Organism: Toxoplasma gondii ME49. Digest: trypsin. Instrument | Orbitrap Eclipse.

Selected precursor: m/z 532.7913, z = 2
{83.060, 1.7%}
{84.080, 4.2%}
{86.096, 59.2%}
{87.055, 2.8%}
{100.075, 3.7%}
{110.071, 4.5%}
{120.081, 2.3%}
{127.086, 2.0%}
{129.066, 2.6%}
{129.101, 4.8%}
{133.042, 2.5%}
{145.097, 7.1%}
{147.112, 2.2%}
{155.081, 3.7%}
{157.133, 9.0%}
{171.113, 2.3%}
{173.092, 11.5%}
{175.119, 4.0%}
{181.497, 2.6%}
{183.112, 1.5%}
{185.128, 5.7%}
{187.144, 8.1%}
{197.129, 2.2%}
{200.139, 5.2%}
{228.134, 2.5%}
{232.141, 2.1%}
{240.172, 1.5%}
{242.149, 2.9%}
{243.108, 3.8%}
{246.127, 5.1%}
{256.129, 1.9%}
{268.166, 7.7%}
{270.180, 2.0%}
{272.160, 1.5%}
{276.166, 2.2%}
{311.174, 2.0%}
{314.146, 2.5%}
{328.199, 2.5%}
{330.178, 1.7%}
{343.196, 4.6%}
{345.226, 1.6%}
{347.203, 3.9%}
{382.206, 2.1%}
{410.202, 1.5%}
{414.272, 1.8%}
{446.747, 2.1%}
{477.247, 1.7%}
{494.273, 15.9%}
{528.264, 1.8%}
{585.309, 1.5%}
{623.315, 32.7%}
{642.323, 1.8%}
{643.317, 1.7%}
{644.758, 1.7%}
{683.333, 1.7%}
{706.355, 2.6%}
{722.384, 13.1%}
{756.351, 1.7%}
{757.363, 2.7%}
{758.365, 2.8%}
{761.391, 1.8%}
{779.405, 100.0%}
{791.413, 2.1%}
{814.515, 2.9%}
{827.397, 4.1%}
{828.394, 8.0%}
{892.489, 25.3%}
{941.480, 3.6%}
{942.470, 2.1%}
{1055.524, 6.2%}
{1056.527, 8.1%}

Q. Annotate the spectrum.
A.
779.405,y7+
86.096,imm L/I
623.315,y5+
892.489,y8+
494.273,y4+
722.384,y6+
173.092,b2+
268.166,b3-H2O+
145.097,a2+
343.196,b4+
175.119,y1+
347.203,y3+
155.081,b2-H2O+
120.081,imm F
171.113,int(IG)
276.166,y2+
446.747,y8++
270.180,int(IGV)
761.391,y7-H2O+
330.178,y3-NH3+
477.247,y4-NH3+
272.160,int(TIG)

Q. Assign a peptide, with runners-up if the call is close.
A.
1) ATIGVEFATR (0.99)
Likely co-fragmented peptide: LAGANINIANC(+57.02)HLGR (3+, m/z 531.95): b2+ 185.128, y2+ 232.141, b3+ 242.149, y3+ 345.226, y6+ 756.351, y7+ 827.397